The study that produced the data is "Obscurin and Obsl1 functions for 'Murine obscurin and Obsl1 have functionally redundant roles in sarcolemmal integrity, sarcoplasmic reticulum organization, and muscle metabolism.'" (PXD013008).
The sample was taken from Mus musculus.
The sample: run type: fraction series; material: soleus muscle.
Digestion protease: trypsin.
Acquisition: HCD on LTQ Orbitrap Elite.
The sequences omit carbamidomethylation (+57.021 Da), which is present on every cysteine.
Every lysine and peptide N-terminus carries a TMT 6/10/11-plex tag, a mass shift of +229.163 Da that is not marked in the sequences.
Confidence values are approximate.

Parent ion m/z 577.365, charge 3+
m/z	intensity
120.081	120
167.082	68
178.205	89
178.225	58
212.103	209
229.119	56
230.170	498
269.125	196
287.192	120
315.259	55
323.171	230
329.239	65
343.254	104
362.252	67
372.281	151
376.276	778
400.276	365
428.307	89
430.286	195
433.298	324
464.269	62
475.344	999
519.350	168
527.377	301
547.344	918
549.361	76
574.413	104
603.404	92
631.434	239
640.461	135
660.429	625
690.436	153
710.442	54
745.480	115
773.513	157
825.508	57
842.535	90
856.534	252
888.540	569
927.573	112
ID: VVVITDAISGLGK - 99%
Chemical formula: C73[13C]8H142N16[15N]2O22
Matched intensity: 31%
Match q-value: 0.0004
Species: Mus musculus
Measured neutral mass: 1729.073 Da
Peak assignments:
120.081	120	none
167.082	68	none
178.205	89	none
178.225	58	none
212.103	209	none
229.119	56	none
230.170	498	tag ion
269.125	196	none
287.192	120	none
315.259	55	none
323.171	230	none
329.239	65	b(1)
343.254	104	none
362.252	67	none
372.281	151	none
376.276	778	y(1)
400.276	365	none
428.307	89	b(2)
430.286	195	none
433.298	324	y(2)
464.269	62	none
475.344	999	none
519.350	168	none
527.377	301	b(3)
547.344	918	none
549.361	76	none
574.413	104	none
603.404	92	y(4)
631.434	239	none
640.461	135	b(4)
660.429	625	none
690.436	153	y(5)
710.442	54	none
745.480	115	none
773.513	157	none
825.508	57	none
842.535	90	none
856.534	252	b(6)
888.540	569	none
927.573	112	b(7)
Likely co-fragmented peptide: GLFIIDPNGVVK [z=3] - 400.276 is b(2), 475.344 is y(2), 547.344 is b(3), 574.413 is y(3), 631.434 is y(4), 660.429 is b(4), 745.480 is y(5), 773.513 is b(5), 842.535 is y(6), 888.540 is b(6)